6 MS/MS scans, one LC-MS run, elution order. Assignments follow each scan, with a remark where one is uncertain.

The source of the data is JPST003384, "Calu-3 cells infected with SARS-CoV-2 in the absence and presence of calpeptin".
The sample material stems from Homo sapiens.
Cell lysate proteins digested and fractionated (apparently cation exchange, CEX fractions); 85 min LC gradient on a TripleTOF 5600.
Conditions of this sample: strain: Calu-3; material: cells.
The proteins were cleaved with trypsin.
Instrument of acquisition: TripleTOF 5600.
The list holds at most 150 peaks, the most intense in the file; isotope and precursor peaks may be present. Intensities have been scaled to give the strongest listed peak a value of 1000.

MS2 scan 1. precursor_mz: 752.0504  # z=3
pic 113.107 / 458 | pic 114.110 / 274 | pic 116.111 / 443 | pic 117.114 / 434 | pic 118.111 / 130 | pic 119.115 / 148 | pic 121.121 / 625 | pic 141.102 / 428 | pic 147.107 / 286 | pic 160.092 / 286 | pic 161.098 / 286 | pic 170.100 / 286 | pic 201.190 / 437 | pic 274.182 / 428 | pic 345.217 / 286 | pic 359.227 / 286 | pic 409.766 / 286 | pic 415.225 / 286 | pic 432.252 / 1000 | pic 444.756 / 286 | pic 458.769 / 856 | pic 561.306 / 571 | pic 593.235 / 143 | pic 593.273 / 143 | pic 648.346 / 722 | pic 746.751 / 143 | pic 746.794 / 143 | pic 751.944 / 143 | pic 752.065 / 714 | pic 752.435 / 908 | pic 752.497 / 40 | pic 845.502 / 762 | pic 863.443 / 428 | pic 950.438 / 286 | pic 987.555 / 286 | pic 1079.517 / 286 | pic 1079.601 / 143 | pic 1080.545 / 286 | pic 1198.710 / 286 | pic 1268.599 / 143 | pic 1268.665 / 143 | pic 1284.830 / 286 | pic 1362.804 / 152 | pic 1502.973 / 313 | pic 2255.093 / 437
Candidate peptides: {"(itraq8)-RQQQAATSESSQSEASVR": "90%"}
Mods: an iTRAQ 8-plex tag on the N-terminus
Precursor mass error: +1.8 ppm
Cleavages seen: 8 of 17
Protein match: E3 ubiquitin-protein ligase HUWE1 (HUWE1, Q7Z6Z7)
Order taken from the database: R1-Q4, T7-S8, S10-S13, A15-S16, V17-R18
Peak assignments:
113.107	reporter
114.110	reporter
116.111	reporter
117.114	reporter
118.111	reporter
119.115	reporter
121.121	reporter
274.182	y2
415.225	y4-NH3
432.252	y4
458.769	b5²⁺
561.306	y5
845.502	b4
950.438	y9
987.555	b6
1079.517	y10

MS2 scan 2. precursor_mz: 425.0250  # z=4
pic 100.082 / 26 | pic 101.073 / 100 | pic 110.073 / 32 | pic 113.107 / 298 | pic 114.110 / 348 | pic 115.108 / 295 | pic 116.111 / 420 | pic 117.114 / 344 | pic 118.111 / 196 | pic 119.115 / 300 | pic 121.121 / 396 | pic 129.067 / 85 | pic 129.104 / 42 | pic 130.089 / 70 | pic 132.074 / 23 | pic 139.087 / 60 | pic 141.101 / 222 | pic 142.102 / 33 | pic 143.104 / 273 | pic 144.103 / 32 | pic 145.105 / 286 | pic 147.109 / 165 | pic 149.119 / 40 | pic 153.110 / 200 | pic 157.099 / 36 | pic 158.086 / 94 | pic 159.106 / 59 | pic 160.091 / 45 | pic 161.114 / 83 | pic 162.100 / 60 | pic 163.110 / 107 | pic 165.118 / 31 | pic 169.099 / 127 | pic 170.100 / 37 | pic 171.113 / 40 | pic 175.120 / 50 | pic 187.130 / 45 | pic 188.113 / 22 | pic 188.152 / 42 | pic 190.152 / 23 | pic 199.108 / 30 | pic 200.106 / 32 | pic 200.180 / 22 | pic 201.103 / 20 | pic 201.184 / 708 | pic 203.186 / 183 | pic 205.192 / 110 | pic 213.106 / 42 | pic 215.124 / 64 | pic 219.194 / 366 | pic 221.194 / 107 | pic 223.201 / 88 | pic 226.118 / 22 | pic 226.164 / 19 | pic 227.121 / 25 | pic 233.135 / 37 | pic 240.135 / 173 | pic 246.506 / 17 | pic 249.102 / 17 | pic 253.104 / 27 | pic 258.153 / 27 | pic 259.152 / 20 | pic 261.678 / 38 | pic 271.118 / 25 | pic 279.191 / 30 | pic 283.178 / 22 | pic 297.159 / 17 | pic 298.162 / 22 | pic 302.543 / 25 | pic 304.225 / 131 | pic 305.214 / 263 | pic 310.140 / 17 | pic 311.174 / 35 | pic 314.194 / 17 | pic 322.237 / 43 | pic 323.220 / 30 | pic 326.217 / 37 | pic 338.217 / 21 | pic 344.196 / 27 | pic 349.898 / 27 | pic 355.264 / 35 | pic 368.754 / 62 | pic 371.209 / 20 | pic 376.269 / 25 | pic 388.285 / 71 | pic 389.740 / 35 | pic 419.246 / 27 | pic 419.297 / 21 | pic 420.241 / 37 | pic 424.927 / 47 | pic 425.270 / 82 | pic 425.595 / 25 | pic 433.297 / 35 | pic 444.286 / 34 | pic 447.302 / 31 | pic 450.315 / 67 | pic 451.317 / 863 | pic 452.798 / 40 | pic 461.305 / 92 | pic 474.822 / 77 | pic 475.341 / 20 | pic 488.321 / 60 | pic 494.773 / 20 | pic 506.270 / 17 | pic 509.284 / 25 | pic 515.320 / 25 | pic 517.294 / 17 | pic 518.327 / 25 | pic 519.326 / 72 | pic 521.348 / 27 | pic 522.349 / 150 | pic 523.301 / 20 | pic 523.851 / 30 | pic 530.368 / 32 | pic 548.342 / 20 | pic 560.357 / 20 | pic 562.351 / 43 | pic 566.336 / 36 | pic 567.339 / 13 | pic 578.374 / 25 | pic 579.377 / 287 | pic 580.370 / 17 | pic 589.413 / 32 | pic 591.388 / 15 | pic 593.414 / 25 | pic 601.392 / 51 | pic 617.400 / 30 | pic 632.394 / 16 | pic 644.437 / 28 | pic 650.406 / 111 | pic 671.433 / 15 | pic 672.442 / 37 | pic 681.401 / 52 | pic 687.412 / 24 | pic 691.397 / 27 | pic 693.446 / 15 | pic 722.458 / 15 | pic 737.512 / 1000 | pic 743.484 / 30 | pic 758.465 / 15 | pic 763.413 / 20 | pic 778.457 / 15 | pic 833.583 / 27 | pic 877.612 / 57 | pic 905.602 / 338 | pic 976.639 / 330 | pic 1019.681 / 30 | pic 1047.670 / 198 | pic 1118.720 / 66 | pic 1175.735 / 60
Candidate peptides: {"(itraq8)-K(itraq8)PAAAAGAK(itraq8)": "99%"}
Mods: an iTRAQ 8-plex tag on the N-terminus, an iTRAQ 8-plex tag on K1 and an iTRAQ 8-plex tag on K9
Precursor mass error: -3.2 ppm
Cleavages seen: 7 of 8
Protein match: Histone H1.4 (H1-4, P10412)
Order taken from the database: P2-A3
Peak assignments:
113.107	reporter
114.110	reporter
115.108	reporter
116.111	reporter
117.114	reporter
118.111	reporter
119.115	reporter
121.121	reporter
226.164	y1²⁺
240.135	internal PAA
261.678	y2²⁺
305.214	whole tag
451.317	y1
522.349	y2
562.351	y3-NH3
579.377	y3
650.406	y4
737.512	b1
877.612	a3
905.602	b3
976.639	b4
1019.681	a5
1047.670	b5
1118.720	b6
1175.735	b7

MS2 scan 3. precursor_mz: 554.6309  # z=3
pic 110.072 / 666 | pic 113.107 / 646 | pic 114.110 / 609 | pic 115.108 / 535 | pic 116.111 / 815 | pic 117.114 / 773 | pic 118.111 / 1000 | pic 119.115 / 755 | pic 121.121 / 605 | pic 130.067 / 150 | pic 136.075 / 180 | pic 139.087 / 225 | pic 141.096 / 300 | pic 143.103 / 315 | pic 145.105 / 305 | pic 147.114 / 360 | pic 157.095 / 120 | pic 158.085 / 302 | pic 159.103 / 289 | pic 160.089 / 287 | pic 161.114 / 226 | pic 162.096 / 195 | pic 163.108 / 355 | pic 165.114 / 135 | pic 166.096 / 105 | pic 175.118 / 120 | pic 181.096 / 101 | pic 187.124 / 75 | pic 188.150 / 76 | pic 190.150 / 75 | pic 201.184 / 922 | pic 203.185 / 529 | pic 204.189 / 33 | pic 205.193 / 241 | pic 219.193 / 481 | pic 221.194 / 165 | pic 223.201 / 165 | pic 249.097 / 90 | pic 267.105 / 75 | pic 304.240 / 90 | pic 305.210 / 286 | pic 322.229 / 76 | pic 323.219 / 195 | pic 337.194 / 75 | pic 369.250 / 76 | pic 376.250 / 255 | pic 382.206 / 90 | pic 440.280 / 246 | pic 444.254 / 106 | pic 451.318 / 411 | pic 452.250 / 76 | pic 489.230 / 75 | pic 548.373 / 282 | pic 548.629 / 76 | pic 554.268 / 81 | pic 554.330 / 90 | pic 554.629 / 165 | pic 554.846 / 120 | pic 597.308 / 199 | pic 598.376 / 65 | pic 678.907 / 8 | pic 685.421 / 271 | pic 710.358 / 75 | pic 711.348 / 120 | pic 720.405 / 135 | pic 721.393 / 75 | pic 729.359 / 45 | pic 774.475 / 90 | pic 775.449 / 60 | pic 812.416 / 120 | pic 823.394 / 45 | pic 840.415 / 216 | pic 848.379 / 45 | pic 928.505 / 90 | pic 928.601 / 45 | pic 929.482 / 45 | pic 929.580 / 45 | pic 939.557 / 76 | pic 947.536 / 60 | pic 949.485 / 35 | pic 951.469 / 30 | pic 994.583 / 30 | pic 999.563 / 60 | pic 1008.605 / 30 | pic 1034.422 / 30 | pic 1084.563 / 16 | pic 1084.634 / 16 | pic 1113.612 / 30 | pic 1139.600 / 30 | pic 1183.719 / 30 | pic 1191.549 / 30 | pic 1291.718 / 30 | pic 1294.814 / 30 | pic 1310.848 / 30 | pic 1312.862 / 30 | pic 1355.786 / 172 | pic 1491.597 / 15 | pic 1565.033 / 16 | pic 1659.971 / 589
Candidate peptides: {"(itraq8)-YENEHSFK(itraq8)": "98%"}
Mods: an iTRAQ 8-plex tag on the N-terminus and an iTRAQ 8-plex tag on K8
Precursor mass error: +2.3 ppm
Cleavages seen: 6 of 7
Protein match: Keratin, type I cytoskeletal 23 (KRT23, Q9C075)
Order taken from the database: Y1-E2
Peak assignments:
110.072	imm H
113.107	reporter
114.110	reporter
115.108	reporter
116.111	reporter
117.114	reporter
118.111	reporter
119.115	reporter
121.121	reporter
136.075	imm Y
305.210	whole tag
440.280	a1
451.318	y1
489.230	b5²⁺
548.629	precursor-H2O³⁺
597.308	b2
598.376	y2
685.421	y3
711.348	b3
840.415	b4

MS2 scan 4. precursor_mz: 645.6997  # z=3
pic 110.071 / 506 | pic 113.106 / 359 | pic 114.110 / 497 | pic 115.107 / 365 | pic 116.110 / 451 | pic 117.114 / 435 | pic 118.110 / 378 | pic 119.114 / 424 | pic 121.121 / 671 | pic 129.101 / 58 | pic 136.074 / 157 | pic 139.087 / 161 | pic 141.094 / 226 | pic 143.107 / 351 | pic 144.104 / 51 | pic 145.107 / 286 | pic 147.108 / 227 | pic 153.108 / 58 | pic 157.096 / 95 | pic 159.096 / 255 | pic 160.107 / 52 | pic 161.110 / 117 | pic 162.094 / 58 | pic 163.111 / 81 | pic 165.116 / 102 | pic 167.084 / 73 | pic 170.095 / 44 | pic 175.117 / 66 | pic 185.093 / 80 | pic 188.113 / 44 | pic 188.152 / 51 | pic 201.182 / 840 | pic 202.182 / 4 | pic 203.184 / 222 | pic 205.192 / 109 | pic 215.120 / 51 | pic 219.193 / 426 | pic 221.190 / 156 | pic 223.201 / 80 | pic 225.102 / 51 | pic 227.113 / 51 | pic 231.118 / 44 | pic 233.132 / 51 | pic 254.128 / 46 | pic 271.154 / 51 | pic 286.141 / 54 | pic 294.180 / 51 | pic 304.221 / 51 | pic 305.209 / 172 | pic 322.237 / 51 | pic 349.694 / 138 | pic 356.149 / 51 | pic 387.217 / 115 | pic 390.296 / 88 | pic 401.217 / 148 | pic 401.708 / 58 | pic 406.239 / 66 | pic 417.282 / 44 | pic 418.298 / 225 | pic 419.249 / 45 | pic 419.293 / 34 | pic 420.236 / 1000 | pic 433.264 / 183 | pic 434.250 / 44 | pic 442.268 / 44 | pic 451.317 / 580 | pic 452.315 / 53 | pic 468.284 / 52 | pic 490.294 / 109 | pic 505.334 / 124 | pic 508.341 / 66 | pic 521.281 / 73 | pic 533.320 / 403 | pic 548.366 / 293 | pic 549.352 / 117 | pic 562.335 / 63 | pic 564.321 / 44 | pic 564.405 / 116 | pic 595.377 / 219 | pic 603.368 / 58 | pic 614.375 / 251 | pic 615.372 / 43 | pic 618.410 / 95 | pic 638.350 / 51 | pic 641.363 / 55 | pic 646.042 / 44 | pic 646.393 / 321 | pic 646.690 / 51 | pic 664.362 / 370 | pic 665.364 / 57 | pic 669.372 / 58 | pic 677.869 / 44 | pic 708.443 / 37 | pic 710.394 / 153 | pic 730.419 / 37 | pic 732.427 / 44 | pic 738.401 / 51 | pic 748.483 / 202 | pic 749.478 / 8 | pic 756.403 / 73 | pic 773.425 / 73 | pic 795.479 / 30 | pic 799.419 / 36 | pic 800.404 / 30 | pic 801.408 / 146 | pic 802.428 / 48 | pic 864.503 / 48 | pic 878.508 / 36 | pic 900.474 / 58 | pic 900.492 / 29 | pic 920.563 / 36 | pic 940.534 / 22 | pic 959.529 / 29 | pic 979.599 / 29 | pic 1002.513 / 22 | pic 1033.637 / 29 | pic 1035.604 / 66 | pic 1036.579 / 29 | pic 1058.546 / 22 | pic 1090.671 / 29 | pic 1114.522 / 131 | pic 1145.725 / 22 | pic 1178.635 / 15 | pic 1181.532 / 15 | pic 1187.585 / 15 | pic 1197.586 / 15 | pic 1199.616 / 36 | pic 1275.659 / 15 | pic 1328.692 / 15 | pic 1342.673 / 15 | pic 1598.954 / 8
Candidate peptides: {"(itraq8)-LMDHVGTEPSIK(itraq8)": "98%"}
Mods: an iTRAQ 8-plex tag on the N-terminus and an iTRAQ 8-plex tag on K12
Precursor mass error: +0.8 ppm
Cleavages seen: 8 of 11
Protein match: Dolichyl-diphosphooligosaccharide--protein glycosyltransferase subunit 2 (RPN2, P04844)
Order taken from the database: M2-D3, G6-T7, P9-S10
Peak assignments:
110.071	imm H
113.106	reporter
114.110	reporter
115.107	reporter
116.110	reporter
117.114	reporter
118.110	reporter
119.114	reporter
121.121	reporter
390.296	a1
401.217	b4²⁺
418.298	b1
451.317	y1
564.405	y2
664.362	b3
665.364	b3 13C
748.483	y4
773.425	a4
801.408	b4
900.492	b5
1035.604	y7
1058.546	b7
1187.585	b8

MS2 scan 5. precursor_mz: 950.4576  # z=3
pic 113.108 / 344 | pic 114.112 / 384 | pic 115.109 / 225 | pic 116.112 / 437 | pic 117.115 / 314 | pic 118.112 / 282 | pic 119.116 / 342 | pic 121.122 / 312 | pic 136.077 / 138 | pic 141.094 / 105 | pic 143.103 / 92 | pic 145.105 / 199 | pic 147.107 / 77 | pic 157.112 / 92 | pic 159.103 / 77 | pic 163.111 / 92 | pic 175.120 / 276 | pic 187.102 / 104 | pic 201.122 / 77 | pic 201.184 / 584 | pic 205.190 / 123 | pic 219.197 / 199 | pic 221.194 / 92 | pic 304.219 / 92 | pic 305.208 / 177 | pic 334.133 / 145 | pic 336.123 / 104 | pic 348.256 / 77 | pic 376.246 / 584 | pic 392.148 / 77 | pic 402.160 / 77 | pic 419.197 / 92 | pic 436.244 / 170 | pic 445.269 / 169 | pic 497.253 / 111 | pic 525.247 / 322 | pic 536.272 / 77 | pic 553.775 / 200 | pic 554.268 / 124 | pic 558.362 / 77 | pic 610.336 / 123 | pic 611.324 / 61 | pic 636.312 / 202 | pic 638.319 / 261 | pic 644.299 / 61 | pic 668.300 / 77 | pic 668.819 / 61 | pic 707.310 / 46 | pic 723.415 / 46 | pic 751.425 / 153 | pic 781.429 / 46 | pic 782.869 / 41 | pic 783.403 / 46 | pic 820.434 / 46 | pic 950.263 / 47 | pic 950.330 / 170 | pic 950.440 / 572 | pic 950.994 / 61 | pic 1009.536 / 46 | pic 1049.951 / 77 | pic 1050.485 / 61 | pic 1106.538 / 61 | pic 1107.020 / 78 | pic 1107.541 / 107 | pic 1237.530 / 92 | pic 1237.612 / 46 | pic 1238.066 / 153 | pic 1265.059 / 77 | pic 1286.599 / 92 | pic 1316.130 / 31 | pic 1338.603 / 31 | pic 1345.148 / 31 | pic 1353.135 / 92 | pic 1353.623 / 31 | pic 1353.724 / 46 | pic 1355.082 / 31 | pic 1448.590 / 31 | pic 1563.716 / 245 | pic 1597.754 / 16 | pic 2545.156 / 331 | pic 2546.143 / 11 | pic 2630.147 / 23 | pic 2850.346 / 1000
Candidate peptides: {"(itraq8)-AC(mmts)LISLGYDVENDRQGEAEFNR": "90%"}
Mods: an iTRAQ 8-plex tag on the N-terminus and methylthio (MMTS) blocking on C2
Precursor mass error: +2.9 ppm
Cleavages seen: 9 of 21
Protein match: Alpha-actinin-4 (ACTN4, O43707)
Order taken from the database: S5-D9, V10-E11, N12-D13, R14-E17, A18-N21
Peak assignments:
113.108	reporter
114.112	reporter
115.109	reporter
116.112	reporter
117.115	reporter
118.112	reporter
119.116	reporter
121.122	reporter
136.077	imm Y
175.120	y1
336.123	internal GYD
348.256	a1
376.246	b1
419.197	y3-NH3
497.253	a2
525.247	b2
553.775	y9²⁺
610.336	a3
636.312	y5
638.319	b3
668.300	y11²⁺
751.425	b4
820.434	b5-H2O
1106.538	y9
1107.541	b17²⁺
1563.716	y13

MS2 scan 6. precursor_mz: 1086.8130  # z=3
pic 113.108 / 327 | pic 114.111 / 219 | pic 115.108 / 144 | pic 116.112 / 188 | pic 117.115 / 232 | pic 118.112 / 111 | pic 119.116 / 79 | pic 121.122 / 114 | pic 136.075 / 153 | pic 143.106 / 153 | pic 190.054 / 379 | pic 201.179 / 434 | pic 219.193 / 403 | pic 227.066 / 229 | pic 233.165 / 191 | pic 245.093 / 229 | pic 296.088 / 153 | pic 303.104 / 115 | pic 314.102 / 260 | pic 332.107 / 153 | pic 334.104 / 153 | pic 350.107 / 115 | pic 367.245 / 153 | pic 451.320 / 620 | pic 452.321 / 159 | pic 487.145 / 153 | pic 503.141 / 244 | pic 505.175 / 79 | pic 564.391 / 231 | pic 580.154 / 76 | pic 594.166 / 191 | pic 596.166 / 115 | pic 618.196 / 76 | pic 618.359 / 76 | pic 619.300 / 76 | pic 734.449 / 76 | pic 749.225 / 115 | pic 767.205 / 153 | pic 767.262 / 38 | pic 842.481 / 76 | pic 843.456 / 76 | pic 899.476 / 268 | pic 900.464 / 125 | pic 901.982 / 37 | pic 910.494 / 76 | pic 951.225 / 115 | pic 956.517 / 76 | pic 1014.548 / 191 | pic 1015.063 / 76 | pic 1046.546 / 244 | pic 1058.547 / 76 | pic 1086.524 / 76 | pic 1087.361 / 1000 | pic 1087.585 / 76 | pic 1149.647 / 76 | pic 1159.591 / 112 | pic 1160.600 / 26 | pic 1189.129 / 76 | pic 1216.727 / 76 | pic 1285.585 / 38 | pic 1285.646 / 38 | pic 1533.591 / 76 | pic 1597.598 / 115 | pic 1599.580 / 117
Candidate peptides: {"(ac)-MEDSMDMDM(ox)SPLRPQNYLFGC(mmts)ELK(itraq8)": "35%", "(ac)-MEDSMDM(ox)DMSPLRPQNYLFGC(mmts)ELK(itraq8)": "30%", "(ac)-MEDSM(ox)DMDMSPLRPQNYLFGC(mmts)ELK(itraq8)": "10%", "(ac)-M(ox)EDSMDMDMSPLRPQNYLFGC(mmts)ELK(itraq8)": "10%"}
Protein match: Nucleophosmin (NPM1, P06748)
Peak assignments, taking the likeliest candidate:
113.108	reporter
114.111	reporter
115.108	reporter
116.112	reporter
117.115	reporter
118.112	reporter
119.116	reporter
121.122	reporter
136.075	imm Y
303.104	b2
350.107	internal DM(ox)S
451.320	y1
452.321	y1 13C
487.145	b4-H2O
564.391	y2
618.196	b5-H2O
899.476	y5
900.464	y12-H2O²⁺
1014.548	y14²⁺
1046.546	y6
1597.598	b13